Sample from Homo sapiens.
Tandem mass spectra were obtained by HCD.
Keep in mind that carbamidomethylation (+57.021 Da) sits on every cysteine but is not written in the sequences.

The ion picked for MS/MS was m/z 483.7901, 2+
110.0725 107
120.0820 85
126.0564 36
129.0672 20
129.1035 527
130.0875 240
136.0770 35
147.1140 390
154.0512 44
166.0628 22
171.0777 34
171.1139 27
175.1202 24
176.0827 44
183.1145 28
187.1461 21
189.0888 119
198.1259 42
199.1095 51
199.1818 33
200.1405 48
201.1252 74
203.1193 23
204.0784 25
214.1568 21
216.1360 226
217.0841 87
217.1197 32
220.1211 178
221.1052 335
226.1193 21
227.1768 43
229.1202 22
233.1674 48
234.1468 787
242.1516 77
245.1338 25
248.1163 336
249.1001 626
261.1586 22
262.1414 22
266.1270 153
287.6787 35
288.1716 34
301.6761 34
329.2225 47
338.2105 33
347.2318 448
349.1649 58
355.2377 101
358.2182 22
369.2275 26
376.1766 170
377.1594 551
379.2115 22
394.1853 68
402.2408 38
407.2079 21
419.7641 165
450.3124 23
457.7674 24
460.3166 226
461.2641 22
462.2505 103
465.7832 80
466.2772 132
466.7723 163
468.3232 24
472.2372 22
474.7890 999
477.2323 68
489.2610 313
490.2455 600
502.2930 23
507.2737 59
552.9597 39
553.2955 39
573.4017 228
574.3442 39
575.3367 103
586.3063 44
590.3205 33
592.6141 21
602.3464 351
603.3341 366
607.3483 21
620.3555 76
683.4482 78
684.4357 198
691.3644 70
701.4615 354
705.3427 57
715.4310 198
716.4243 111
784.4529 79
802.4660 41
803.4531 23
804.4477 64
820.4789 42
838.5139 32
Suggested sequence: QHQLILSK - 0.99
Chemical formula: C43H75N13O12
Explained intensity: 76%
Cleavages seen: 7 of 7
Neutral mass: 965.566 Da
Stretches of unproven order: none
Ion assignments: 110.0725 [immonium H]; 129.1035 [y1-H2O]; 130.0875 [y1-NH3]; 147.1140 [y1]; 183.1145 [internal LS-H2O]; 199.1818 [internal LI-CO]; 201.1252 [internal LS]; 214.1568 [internal QL-CO]; 216.1360 [y2-H2O]; 217.1197 [y2-NH3]; 227.1768 [internal LI]; 234.1468 [y2]; 242.1516 [internal QL]; 245.1338 [b4-H2O 2+]; 248.1163 [b2-H2O]; 249.1001 [b2-NH3]; 266.1270 [b2]; 301.6761 [b5-H2O 2+]; 329.2225 [y3-H2O]; 347.2318 [y3]; 355.2377 [internal QLI]; 358.2182 [b6-H2O 2+]; 376.1766 [b3-H2O]; 377.1594 [b3-NH3]; 379.2115 [internal HQL]; 394.1853 [b3]; 419.7641 [y7 2+]; 460.3166 [y4]; 468.3232 [internal QLIL]; 474.7890 [precursor-H2O 2+]; 489.2610 [b4-H2O]; 490.2455 [b4-NH3]; 507.2737 [b4]; 573.4017 [y5]; 602.3464 [b5-H2O]; 603.3341 [b5-NH3]; 620.3555 [b5]; 683.4482 [y6-H2O]; 684.4357 [y6-NH3]; 701.4615 [y6]; 715.4310 [b6-H2O]; 802.4660 [b7-H2O]; 803.4531 [b7-NH3]; 820.4789 [b7]; 838.5139 [y7]